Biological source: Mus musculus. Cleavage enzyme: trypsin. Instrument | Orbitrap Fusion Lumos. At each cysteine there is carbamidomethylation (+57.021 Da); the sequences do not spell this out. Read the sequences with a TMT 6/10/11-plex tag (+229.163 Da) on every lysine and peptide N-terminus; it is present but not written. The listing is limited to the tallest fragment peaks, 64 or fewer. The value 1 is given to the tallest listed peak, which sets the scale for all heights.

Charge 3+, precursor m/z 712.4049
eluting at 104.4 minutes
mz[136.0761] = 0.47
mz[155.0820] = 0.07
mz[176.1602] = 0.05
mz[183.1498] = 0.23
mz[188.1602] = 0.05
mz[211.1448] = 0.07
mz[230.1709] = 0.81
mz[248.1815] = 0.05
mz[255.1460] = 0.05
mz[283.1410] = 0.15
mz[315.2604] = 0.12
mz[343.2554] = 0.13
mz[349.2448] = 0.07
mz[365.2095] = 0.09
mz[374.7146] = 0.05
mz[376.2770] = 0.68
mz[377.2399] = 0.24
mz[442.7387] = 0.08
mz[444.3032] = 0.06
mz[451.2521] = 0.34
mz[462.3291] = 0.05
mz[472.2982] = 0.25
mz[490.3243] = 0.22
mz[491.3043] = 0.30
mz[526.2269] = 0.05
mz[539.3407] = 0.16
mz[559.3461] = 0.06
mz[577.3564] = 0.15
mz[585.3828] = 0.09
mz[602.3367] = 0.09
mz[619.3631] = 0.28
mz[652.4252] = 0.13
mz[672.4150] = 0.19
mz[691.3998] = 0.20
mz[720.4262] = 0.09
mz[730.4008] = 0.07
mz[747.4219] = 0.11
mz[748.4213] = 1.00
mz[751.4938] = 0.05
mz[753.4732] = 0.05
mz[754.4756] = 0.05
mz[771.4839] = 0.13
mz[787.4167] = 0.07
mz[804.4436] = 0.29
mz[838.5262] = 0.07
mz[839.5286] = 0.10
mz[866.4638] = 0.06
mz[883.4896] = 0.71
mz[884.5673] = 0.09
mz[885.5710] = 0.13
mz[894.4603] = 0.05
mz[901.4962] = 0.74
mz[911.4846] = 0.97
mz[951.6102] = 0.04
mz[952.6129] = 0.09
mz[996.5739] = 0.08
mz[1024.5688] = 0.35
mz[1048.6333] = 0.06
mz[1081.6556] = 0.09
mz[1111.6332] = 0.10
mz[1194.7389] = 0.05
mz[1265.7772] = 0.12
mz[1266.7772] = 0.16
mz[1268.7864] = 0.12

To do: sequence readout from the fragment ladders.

Given a precursor m/z of 712.4049 and a charge of 3+, the neutral mass equals 2134.193 Da.

y ions read from the C-terminal end; the starting point is water plus a proton (19.018):
y1 376.2770: +357.2592 = K(+229.16)
y2 491.3043: +115.0273 = D
y3 619.3631: +128.0588 = Q
y4 747.4219: +128.0588 = Q
y5 804.4436: +57.0217 = G
y6 901.4962: +97.0526 = P
y8 1111.6332: +210.1370 = possibly L/I + P (order not shown)
End of the y ladder to MH+: 1023.57 = a stretch that the mass alone does not identify

b ions in order from the N-terminus, measured from a proton (1.007):
b1 377.2399: +376.2326 = F with the terminal +229.16
b2 490.3243: +113.0844 = L/I
b3 577.3564: +87.0321 = S
b4 691.3998: +114.0434 = N
b5 748.4213: +57.0215 = G
b6 911.4846: +163.0633 = Y
b7 1024.5688: +113.0842 = L/I

Together the steps give FLSNGYL<gap 210.1370>PGQQDK, with each open stretch written as its mass. Read L as L or I.

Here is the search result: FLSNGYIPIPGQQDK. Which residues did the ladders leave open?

210.1370 Da is PI, whose residues add up to 210.137.
Its calculated mass is 2134.183 Da, and the precursor gives 2134.193.

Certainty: 99%
Fragment annotation: immonium Y 136.0761, int PG 155.0820, int IP-CO 183.1498, int IP 211.1448, tag ion 230.1709, int PGQ 283.1410, a1 349.2448, y4-H2O 2+ 365.2095, y1 376.2770, b1 377.2399, y6-NH3 2+ 442.7387, y6 2+ 451.2521, a2 462.3291, b2 490.3243, y2 491.3043, int PGQQD 526.2269, b3-H2O 559.3461, b3 577.3564, y3-NH3 602.3367, y3 619.3631, b4 691.3998, a5 720.4262, y4 747.4219, b5 748.4213, y5-NH3 787.4167, y5 804.4436, y6-H2O 883.4896, b6-NH3 894.4603, y6 901.4962, b6 911.4846, y7-H2O 996.5739, b7 1024.5688, y8 1111.6332